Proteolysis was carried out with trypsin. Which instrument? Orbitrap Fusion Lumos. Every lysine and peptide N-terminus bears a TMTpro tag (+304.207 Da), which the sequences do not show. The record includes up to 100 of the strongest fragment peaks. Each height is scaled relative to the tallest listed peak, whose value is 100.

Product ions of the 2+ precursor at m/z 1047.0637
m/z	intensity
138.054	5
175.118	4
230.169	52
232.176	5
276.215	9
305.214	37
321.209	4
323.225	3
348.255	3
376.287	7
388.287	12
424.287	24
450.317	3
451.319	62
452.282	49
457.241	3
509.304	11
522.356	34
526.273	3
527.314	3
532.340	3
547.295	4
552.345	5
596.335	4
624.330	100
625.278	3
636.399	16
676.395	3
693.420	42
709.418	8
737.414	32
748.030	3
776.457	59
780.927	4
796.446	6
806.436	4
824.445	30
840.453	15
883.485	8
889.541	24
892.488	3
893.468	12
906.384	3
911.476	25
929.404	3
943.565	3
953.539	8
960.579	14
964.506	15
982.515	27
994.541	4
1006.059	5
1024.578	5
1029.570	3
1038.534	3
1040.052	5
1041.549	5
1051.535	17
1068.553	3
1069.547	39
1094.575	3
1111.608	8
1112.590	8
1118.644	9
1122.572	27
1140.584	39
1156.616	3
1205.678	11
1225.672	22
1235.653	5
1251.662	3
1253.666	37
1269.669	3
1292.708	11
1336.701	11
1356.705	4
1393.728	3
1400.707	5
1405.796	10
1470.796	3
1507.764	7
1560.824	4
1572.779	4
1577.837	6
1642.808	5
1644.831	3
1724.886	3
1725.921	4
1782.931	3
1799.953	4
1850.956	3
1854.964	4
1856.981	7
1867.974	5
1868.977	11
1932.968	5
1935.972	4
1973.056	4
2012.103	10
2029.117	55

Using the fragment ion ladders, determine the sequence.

From precursor m/z 1047.0637 and charge 2+, the neutral mass comes to 2092.113 Da.

y series, C-terminal end first, starting from the mass of water plus a proton (19.018):
y1 451.319: +432.301 = K(+304.21)
y2 522.356: +71.037 = A
y3 636.399: +114.043 = N
y4 693.420: +57.021 = G
y5 840.453: +147.033 = M(+15.99)
y6 953.539: +113.086 = L/I
y7 1024.578: +71.039 = A
y8 1111.608: +87.030 = S
y10 1269.669: +158.061 = a gap that may be A + S, or G + T (this step gives no order)
y11 1356.705: +87.036 = S
Delta (MH+ - last y): 736.42 = a stretch of undetermined residues

The b series is read from the N-terminus and starts from a proton (1.007):
b1 452.282: +451.275 = F with the terminal +304.21
b2 509.304: +57.022 = G
b3 624.330: +115.026 = D
b4 737.414: +113.084 = L/I
b5 824.445: +87.031 = S
b6 911.476: +87.031 = S
b7 982.515: +71.039 = A
b8 1069.547: +87.032 = S
b9 1140.584: +71.037 = A
b10 1253.666: +113.082 = L/I
b11 1400.707: +147.041 = M(+15.99)
b 1642.808: +242.101 = a gap that may be N + Q (this step gives no order)
Beyond the last b ion, up to the whole peptide (MH+, less water): 432.30 = K(+304.21)

The match is FGDLSSASAIM(+15.99)GNAK (calculated mass 2092.112 Da). The steps do not tell L from I, so the letters chosen there are not shown by the ladders.

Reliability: 99%
Fragment ions:
  305.214 tag ion
  424.287 a_1
  451.319 y_1
  452.282 b_1
  509.304 b_2
  522.356 y_2
  596.335 a_3
  624.330 b_3
  636.399 y_3
  676.395 y_4-NH3
  693.420 y_4
  709.418 a_4
  737.414 b_4
  776.457 y_5-CH4SO
  796.446 a_5
  806.436 b_5-H2O
  824.445 b_5
  840.453 y_5
  883.485 a_6
  889.541 y_6-CH4SO
  893.468 b_6-H2O
  911.476 b_6
  953.539 y_6
  960.579 y_7-CH4SO
  964.506 b_7-H2O
  982.515 b_7
  1024.578 y_7
  1041.549 a_8
  1051.535 b_8-H2O
  1069.547 b_8
  1094.575 y_8-NH3
  1111.608 y_8
  1112.590 a_9
  1118.644 y_9-CH4SO
  1122.572 b_9-H2O
  1140.584 b_9
  1205.678 y_10-CH4SO
  1225.672 a_10
  1235.653 b_10-H2O
  1251.662 y_10-H2O
  1253.666 b_10
  1269.669 y_10
  1292.708 y_11-CH4SO
  1336.701 b_11-CH4SO
  1356.705 y_11
  1393.728 b_12-CH4SO
  1400.707 b_11
  1405.796 y_12-CH4SO
  1507.764 b_13-CH4SO
  1577.837 y_14-CH4SO
  1642.808 b_14